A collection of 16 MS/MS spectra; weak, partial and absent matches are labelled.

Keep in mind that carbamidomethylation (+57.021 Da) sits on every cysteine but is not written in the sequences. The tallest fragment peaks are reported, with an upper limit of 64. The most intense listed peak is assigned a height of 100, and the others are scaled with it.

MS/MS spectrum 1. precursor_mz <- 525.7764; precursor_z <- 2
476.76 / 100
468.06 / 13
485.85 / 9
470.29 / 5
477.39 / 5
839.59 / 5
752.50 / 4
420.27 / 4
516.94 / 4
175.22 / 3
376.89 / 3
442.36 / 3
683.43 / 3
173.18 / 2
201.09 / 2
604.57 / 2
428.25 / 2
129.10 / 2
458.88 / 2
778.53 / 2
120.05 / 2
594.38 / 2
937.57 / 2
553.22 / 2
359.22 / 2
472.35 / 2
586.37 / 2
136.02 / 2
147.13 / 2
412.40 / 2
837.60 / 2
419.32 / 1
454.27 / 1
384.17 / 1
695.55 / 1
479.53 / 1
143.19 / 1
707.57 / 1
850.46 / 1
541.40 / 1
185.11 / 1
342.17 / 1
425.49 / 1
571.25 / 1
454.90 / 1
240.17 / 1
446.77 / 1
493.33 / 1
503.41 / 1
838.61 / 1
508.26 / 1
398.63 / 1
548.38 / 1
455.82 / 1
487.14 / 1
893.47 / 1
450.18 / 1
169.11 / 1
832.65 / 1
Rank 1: IGKS(ph)GPKGAR (0.98)
Annotated peaks: 476.76: parent-H3PO4++; 839.59: y9-H3PO4; 752.50: y7; 420.27: y9-H3PO4++; 516.94: parent-H2O++; 175.22: y1; 376.89: y7++; 778.53: b9-H3PO4

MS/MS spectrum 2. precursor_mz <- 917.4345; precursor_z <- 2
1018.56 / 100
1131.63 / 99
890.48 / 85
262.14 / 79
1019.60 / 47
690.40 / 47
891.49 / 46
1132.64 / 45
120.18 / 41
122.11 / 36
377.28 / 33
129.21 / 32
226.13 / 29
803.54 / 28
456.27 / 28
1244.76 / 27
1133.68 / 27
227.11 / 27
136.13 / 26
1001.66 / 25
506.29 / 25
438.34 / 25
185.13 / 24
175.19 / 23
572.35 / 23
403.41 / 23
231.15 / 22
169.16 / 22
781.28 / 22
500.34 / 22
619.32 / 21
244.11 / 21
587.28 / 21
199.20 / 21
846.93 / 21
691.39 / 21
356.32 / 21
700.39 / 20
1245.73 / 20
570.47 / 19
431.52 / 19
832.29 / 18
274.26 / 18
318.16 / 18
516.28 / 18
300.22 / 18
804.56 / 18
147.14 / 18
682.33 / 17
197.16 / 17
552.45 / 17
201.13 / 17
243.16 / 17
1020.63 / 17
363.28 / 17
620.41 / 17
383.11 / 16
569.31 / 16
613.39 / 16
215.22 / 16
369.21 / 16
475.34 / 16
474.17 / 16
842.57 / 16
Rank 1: SSS(ph)FTLLQSLAIEDSR (0.40) or S(ph)SSFTLLQSLAIEDSR (0.30) or SS(ph)SFTLLQSLAIEDSR (0.20)
Too few site-determining ions to place the modification firmly.
Annotated peaks, taking the likeliest candidate: 1018.56: y9; 1131.63: y10; 890.48: y8; 262.14: y2; 1019.60: y9 isotope; 690.40: y6; 891.49: y8 isotope; 1132.64: y10 isotope; 120.18: imm F; 377.28: y3; 803.54: y7; 1244.76: y11; 506.29: y4; 175.19: y1 or b2; 619.32: y5; 244.11: b3-H3PO4; 691.39: y6 isotope; 1245.73: y11 isotope; 804.56: y7 isotope; 147.14: a2

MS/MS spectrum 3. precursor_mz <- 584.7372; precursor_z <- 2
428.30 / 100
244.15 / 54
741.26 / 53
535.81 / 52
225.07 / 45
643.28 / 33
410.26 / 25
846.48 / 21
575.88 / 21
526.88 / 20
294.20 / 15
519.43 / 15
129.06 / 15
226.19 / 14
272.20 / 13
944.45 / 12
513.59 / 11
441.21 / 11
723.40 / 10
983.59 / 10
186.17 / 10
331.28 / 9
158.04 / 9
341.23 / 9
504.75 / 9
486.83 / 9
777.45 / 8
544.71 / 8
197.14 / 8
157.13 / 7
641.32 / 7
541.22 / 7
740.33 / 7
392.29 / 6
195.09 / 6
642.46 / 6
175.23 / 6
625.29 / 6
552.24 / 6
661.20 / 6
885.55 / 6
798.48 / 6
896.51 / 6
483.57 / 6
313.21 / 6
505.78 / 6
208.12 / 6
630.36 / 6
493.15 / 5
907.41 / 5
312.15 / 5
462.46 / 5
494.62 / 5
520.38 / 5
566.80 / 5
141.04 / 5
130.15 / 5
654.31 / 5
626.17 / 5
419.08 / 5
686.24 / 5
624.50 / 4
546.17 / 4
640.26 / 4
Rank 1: SRS(ph)YS(ph)PRR (0.75) or SRSY(ph)S(ph)PRR (0.15)
Too few site-determining ions to place the modification firmly.
Annotated peaks, taking the likeliest candidate: 428.30: y3; 244.15: b2; 741.26: b5; 535.81: parent-H3PO4++; 643.28: b5-H3PO4; 410.26: y3-H2O; 575.88: parent-H2O++; 983.59: y7-H3PO4; 331.28: y2; 158.04: y1-NH3; 157.13: y1-H2O; 541.22: y7++; 175.23: y1; 896.51: b7-H3PO4; 907.41: y6-H2O

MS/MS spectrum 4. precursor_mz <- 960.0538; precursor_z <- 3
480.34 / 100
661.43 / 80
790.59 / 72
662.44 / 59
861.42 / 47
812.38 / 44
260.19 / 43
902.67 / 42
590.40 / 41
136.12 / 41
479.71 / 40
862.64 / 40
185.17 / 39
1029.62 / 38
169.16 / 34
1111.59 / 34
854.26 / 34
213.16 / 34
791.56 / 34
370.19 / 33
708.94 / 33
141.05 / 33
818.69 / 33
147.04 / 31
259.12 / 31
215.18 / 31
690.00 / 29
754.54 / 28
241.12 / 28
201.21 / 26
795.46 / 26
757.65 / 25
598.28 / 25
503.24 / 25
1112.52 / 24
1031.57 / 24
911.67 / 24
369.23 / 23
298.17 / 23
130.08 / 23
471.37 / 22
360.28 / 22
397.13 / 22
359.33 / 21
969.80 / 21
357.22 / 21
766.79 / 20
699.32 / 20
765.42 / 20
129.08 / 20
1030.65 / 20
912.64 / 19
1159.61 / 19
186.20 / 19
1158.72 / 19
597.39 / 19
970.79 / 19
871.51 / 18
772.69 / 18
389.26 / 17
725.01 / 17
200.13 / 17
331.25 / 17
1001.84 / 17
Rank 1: VIGQDHDFS(ph)ES(ph)SEEEAPAEASSGALR (0.40) or VIGQDHDFS(ph)ESS(ph)EEEAPAEASSGALR (0.35) or VIGQDHDFSES(ph)S(ph)EEEAPAEASSGALR (0.25)
Too few site-determining ions to place the modification firmly.
Annotated peaks, taking the likeliest candidate: 661.43: y7; 790.59: y8; 861.42: y9; 590.40: y6; 185.17: a2; 1029.62: y11; 213.16: b2; 791.56: y8 isotope; 708.94: y14++; 503.24: y5; 359.33: y3; 765.42: b7; 1030.65: y11 isotope; 1158.72: y12; 331.25: y7++

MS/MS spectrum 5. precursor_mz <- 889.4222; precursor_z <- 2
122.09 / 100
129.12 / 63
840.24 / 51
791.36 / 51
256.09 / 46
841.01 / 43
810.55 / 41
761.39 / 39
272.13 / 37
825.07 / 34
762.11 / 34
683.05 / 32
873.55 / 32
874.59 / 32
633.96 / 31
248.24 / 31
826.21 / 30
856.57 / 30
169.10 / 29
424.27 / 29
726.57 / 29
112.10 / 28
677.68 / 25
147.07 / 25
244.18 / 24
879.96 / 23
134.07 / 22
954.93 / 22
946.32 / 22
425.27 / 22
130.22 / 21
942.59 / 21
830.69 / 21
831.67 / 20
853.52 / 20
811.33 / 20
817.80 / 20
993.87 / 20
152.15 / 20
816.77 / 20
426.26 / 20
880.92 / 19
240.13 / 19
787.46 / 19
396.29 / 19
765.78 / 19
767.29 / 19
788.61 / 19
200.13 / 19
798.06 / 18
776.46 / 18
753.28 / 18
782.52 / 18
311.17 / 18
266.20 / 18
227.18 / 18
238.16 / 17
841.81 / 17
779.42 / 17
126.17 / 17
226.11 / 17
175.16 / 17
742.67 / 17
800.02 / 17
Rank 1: SAPASPVQS(ph)PAKEAETK (0.90) or SAPAS(ph)PVQSPAKEAETK (0.05)
Too few site-determining ions to place the modification firmly.
Annotated peaks, taking the likeliest candidate: 129.12: y1-H2O; 840.24: parent-H3PO4++; 256.09: b3; 810.55: y15++; 762.11: y14++; 683.05: y12++; 873.55: y8; 633.96: y12-H3PO4++; 248.24: y2; 726.57: y13++; 147.07: y1; 942.59: y9-H3PO4; 396.29: b5-H2O; 776.46: y7; 238.16: b3-H2O

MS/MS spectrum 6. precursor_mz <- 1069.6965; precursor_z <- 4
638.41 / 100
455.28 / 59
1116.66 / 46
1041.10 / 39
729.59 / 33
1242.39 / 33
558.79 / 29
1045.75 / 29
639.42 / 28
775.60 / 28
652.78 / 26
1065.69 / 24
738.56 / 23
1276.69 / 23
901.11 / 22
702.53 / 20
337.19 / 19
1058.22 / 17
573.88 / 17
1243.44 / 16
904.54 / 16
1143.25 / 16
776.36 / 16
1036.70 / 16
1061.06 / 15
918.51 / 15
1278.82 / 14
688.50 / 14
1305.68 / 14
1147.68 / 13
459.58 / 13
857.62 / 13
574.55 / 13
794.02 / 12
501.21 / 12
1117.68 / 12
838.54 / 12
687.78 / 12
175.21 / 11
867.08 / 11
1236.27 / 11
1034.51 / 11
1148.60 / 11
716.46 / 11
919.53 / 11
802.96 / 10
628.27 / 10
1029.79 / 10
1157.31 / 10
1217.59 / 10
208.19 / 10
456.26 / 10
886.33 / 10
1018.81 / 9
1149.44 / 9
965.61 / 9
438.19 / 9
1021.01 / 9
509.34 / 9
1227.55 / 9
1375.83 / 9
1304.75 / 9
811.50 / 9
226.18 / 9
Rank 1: QPQENT(ph)THVEEVTEAGDSEGEQSYFVSTPDEHPGGHDR (0.40) or QPQENTT(ph)HVEEVTEAGDSEGEQSYFVSTPDEHPGGHDR (0.35) or QPQENTTHVEEVTEAGDS(ph)EGEQSYFVSTPDEHPGGHDR (0.10) or QPQENTTHVEEVT(ph)EAGDSEGEQSYFVSTPDEHPGGHDR (0.10)
Too few site-determining ions to place the modification firmly.
Annotated peaks, taking the likeliest candidate: 638.41: y6; 455.28: a4; 1116.66: y10; 639.42: y6 isotope; 775.60: y7; 1065.69: parent-H2O++++; 738.56: b13-H3PO4++; 901.11: y16++; 702.53: y13++; 337.19: b3-NH3; 1058.22: y19++; 573.88: b10-H3PO4++; 904.54: y8; 1061.06: b20-H3PO4++; 918.51: b8-H3PO4; 857.62: y15++; 1117.68: y10 isotope; 838.54: b15-H3PO4++; 175.21: y1; 867.08: b16-H3PO4++; 919.53: b8-H3PO4 isotope; 802.96: b14-H3PO4++; 1029.79: y18++; 1217.59: y11; 208.19: b2-H2O; 1227.55: b10-NH3 or y33+++; 1304.75: y12; 226.18: b2

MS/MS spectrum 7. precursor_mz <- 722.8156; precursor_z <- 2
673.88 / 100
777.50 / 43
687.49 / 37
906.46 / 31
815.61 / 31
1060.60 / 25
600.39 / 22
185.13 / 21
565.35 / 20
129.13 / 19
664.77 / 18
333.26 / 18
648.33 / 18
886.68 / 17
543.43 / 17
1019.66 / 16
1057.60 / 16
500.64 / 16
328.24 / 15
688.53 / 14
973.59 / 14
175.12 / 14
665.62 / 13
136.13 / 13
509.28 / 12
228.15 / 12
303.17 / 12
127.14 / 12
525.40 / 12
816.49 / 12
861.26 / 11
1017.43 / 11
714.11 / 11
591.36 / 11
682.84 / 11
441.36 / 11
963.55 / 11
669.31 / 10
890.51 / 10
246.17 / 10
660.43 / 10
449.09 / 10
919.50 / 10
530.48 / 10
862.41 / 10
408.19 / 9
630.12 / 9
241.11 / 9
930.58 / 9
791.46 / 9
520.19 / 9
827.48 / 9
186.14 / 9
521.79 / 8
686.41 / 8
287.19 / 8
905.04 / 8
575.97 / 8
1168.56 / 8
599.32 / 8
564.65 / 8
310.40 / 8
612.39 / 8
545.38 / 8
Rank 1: EMRISESAAS(ph)GAR (0.65) or EMRIS(ph)ESAASGAR (0.20) or EMRISES(ph)AASGAR (0.15)
Too few site-determining ions to place the modification firmly.
Annotated peaks, taking the likeliest candidate: 673.88: parent-H3PO4++; 600.39: b5-NH3 or b11++; 175.12: y1; 228.15: y2-H2O; 303.17: y3; 714.11: parent-H2O++; 246.17: y2; 530.48: b4; 930.58: y10-H3PO4; 599.32: b5-H2O; 612.39: y6

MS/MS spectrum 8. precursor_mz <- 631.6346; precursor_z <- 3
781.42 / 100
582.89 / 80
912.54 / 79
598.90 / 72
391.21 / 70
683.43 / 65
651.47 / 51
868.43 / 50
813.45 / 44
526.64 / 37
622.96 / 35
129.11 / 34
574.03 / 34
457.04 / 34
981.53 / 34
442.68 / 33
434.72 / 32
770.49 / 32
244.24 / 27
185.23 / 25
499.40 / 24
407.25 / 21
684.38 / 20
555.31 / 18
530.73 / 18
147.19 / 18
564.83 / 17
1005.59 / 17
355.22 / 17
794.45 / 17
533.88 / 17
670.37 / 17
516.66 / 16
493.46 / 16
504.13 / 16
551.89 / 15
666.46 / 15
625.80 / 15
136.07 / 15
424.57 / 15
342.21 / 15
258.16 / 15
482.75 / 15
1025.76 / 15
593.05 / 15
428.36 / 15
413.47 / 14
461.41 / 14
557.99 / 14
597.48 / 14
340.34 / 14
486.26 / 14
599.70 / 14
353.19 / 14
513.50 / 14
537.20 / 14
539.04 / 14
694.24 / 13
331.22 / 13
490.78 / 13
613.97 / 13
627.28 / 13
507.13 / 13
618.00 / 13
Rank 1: SPEKIEEVLSPEGS(ph)PSK (0.90) or SPEKIEEVLSPEGSPS(ph)K (0.05)
Too few site-determining ions to place the modification firmly.
Annotated peaks, taking the likeliest candidate: 781.42: y7; 912.54: b8; 598.90: parent-H3PO4+++; 391.21: y7++; 683.43: y7-H3PO4; 868.43: y8; 813.45: b7; 129.11: y1-H2O; 457.04: b8++; 981.53: y9; 434.72: y8++; 185.23: b2; 407.25: b7++; 555.31: y5; 147.19: y1; 666.46: b6-H2O; 625.80: parent-H2O+++; 1025.76: b9; 513.50: b9++; 331.22: y3

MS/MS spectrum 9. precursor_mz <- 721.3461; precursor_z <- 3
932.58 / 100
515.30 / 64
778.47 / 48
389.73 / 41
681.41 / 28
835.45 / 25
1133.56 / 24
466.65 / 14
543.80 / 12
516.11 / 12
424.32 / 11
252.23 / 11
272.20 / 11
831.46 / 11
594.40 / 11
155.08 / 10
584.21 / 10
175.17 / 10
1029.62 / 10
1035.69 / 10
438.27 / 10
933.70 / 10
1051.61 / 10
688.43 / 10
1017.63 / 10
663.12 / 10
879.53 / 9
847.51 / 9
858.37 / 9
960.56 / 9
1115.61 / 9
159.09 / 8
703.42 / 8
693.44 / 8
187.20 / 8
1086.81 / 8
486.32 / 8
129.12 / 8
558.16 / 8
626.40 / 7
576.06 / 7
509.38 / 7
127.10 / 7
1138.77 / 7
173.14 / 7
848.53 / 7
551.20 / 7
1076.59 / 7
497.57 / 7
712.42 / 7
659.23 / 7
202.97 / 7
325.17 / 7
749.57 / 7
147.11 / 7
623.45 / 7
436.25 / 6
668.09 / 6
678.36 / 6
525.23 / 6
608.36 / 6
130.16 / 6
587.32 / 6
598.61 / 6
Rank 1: LPNLSS(ph)PSAEGPPGPPSGPAPR (0.65) or LPNLSSPS(ph)AEGPPGPPSGPAPR (0.20) or LPNLS(ph)SPSAEGPPGPPSGPAPR (0.10)
Too few site-determining ions to place the modification firmly.
Annotated peaks, taking the likeliest candidate: 932.58: y10; 515.30: y11++; 778.47: y8; 389.73: y8++; 681.41: y7; 835.45: y9; 1133.56: b11; 543.80: y12++; 272.20: y2; 594.40: b6-H3PO4; 584.21: y6; 175.17: y1; 1029.62: y11; 438.27: b4; 933.70: y10 isotope; 858.37: b8-H2O; 1076.59: b10; 678.36: y15-H2O++; 525.23: b5; 608.36: y13++

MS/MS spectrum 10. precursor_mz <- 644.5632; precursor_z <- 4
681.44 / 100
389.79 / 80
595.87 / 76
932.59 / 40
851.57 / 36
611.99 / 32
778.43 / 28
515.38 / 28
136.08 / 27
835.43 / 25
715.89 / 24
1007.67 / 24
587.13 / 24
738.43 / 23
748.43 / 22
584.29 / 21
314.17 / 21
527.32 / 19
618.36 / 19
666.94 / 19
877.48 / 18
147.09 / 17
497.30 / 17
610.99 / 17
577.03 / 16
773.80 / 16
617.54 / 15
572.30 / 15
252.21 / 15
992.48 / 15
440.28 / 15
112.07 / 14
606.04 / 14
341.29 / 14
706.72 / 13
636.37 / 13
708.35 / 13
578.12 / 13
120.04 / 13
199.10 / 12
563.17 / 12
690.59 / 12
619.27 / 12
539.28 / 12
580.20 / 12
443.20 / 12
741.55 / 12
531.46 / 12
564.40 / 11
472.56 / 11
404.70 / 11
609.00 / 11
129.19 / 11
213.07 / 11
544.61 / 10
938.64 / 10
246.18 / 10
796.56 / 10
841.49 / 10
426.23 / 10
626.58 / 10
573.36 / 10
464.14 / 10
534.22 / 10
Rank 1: AADRLPNLSS(ph)PSAEGPPGPPSGPAPR (0.80) or AADRLPNLSSPS(ph)AEGPPGPPSGPAPR (0.15)
Too few site-determining ions to place the modification firmly.
Annotated peaks, taking the likeliest candidate: 681.44: y7; 389.79: y8++; 932.59: y10; 851.57: b8; 778.43: y8; 515.38: y11++; 835.43: y9; 738.43: b7; 584.29: y6; 527.32: b5; 497.30: y5; 440.28: y4; 341.29: y7++; 426.23: b8++

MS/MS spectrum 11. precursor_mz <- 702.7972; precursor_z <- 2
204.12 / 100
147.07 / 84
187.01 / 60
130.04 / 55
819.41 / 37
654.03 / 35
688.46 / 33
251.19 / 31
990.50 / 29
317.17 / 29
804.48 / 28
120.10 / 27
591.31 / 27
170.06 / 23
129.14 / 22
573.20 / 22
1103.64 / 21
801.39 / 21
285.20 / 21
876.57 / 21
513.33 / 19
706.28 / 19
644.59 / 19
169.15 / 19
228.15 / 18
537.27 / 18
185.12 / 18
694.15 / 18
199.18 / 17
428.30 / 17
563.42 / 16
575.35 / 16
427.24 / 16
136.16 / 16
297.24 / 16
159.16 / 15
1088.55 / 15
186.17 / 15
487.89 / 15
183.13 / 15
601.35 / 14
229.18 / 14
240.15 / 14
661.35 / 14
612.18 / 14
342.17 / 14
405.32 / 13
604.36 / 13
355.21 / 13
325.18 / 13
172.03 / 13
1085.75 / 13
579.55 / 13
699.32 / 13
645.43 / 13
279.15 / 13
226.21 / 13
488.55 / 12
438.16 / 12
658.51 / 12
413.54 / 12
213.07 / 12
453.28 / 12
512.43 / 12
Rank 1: MFGSS(ph)VDLGNLGQ (0.50) or MFGS(ph)SVDLGNLGQ (0.50)
Too few site-determining ions to place the modification firmly.
Annotated peaks, taking the likeliest candidate: 204.12: y2; 147.07: y1; 187.01: y2-NH3; 130.04: y1-NH3; 819.41: b8-H3PO4; 654.03: parent-H3PO4++; 251.19: a2; 990.50: b10-H3PO4; 317.17: y3; 120.10: imm F; 591.31: b6-H3PO4; 129.14: y1-H2O; 1103.64: b11-H3PO4; 706.28: b7-H3PO4; 1088.55: b10; 601.35: y6; 699.32: y7-NH3; 279.15: b2

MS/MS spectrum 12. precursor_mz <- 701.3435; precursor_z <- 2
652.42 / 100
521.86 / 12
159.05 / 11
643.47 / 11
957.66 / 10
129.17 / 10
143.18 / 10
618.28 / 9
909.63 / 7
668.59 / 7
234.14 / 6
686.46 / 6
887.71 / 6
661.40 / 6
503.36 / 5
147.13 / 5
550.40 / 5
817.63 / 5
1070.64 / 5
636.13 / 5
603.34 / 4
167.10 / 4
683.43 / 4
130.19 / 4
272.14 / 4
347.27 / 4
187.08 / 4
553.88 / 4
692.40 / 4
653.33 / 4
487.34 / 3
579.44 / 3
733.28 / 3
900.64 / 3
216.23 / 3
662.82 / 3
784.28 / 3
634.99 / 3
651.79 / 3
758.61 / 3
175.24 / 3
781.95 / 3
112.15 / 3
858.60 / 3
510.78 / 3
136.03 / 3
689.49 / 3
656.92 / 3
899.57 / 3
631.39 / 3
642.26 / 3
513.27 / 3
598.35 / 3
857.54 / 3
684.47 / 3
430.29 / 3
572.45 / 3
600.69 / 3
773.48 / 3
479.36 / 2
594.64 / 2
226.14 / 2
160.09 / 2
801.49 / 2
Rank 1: not identified

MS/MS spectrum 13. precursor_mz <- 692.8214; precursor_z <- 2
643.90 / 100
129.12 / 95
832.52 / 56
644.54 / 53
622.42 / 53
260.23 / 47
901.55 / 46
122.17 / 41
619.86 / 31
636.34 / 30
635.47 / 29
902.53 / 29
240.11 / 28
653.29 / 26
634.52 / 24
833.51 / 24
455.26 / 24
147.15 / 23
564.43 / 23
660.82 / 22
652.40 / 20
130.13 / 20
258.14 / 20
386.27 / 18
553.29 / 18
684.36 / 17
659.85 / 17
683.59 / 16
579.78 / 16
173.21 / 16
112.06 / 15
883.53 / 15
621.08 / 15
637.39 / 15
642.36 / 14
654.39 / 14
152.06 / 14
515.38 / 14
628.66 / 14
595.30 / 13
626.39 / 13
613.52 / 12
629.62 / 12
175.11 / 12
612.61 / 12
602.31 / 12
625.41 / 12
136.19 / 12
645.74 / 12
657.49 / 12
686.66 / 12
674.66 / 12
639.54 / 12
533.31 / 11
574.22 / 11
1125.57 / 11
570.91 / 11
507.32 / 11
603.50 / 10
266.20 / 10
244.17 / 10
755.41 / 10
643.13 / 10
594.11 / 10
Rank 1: TSAT(ph)VSNETGPIK (0.70) or TSATVS(ph)NETGPIK (0.20)
Too few site-determining ions to place the modification firmly.
Annotated peaks, taking the likeliest candidate: 643.90: parent-H3PO4++; 129.12: y1-H2O; 260.23: y2 or b3; 147.15: y1; 642.36: y12++; 515.38: y5; 626.39: y6-H2O; 1125.57: y10 or b11

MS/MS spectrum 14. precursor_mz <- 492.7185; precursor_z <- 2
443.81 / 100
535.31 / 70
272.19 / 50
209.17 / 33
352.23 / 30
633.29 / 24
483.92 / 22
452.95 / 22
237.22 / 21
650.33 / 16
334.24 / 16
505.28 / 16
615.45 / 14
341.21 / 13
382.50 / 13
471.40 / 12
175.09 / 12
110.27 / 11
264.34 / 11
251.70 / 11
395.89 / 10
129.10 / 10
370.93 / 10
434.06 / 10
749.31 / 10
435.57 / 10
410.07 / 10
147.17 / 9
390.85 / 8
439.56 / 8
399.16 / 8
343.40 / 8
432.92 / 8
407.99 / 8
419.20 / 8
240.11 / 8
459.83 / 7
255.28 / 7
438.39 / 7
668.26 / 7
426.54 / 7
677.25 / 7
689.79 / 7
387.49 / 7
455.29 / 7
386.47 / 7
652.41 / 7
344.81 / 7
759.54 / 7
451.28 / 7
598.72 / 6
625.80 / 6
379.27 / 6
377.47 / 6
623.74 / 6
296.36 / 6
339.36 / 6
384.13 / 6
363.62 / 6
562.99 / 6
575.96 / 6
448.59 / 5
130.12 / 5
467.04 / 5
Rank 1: HVDPPS(ph)PR (0.99)
Annotated peaks: 443.81: parent-H3PO4++; 535.31: y5-H3PO4; 272.19: y2; 209.17: a2; 352.23: b3; 633.29: y5; 483.92: parent-H2O++; 237.22: b2; 650.33: y6-H3PO4; 334.24: b3-H2O; 341.21: y3-H3PO4; 175.09: y1; 749.31: y7-H3PO4; 438.39: y4-H3PO4

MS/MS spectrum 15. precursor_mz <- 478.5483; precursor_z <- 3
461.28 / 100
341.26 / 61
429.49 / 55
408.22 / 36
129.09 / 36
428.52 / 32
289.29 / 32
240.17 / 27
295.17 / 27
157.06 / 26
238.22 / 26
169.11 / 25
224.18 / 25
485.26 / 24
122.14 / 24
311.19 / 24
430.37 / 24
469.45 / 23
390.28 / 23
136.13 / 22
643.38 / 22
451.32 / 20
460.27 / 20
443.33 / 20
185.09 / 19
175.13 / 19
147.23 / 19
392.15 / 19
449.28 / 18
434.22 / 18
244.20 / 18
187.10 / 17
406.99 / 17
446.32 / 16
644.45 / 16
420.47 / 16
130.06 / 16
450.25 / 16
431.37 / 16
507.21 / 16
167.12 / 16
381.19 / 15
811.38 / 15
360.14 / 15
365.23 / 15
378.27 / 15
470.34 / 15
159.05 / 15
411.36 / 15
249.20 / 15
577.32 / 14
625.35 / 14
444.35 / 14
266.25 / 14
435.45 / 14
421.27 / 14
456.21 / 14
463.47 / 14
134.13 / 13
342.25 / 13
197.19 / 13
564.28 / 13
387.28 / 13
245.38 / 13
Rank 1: S(ph)PGSPVGEGTGSPPK (0.50) or SPGS(ph)PVGEGTGSPPK (0.45)
Too few site-determining ions to place the modification firmly.
Annotated peaks, taking the likeliest candidate: 341.26: y3; 408.22: b5-H3PO4; 129.09: y1-H2O; 428.52: y4; 224.18: b3-H3PO4; 485.26: y5; 311.19: b4-H3PO4; 643.38: y7; 147.23: y1; 244.20: y2; 446.32: parent-H3PO4+++; 507.21: b6-H3PO4; 167.12: b2-H3PO4; 564.28: b7-H3PO4

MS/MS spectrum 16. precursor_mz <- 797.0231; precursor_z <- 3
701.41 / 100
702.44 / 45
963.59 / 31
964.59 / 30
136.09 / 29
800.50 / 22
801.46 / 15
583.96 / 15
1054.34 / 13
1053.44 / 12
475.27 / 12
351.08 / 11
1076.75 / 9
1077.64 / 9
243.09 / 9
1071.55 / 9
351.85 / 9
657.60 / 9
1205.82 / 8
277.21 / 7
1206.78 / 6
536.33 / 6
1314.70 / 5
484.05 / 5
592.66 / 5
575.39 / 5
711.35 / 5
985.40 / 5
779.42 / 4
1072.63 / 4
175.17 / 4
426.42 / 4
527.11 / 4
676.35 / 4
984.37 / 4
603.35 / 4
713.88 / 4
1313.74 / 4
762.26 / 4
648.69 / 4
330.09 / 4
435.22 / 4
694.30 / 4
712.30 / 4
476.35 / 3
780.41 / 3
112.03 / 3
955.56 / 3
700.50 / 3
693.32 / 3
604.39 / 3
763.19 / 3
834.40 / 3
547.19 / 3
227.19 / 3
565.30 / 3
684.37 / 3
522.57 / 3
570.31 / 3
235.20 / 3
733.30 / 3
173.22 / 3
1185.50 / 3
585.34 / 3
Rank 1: QNS(ph)ATESADSIEIYVPEAQTR (0.60) or QNSAT(ph)ESADSIEIYVPEAQTR (0.40)
Too few site-determining ions to place the modification firmly.
Annotated peaks, taking the likeliest candidate: 701.41: y6; 702.44: y6 isotope; 963.59: y8; 136.09: imm Y; 800.50: y7; 583.96: b11-H2O++; 1054.34: b10-NH3; 1053.44: b10-H2O; 475.27: y4; 351.08: y6++ or b7-H3PO4++; 1076.75: y9; 243.09: b2; 1071.55: b10; 657.60: b12++; 1205.82: y10; 1206.78: y10 isotope; 536.33: b10++; 711.35: b6; 1072.63: b10 isotope; 175.17: y1; 984.37: b9; 603.35: y10++; 713.88: b13++; 1313.74: b12; 476.35: y4 isotope; 700.50: b7-H3PO4; 693.32: b6-H2O; 565.30: b5-NH3; 684.37: y6-NH3

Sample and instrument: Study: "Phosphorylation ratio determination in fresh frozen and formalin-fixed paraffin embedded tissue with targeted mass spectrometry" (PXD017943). The analysed material came from Homo sapiens. The spectra were recorded on Orbitrap Fusion Lumos. Fragment masses are of low resolution, good to about 0.5 m/z.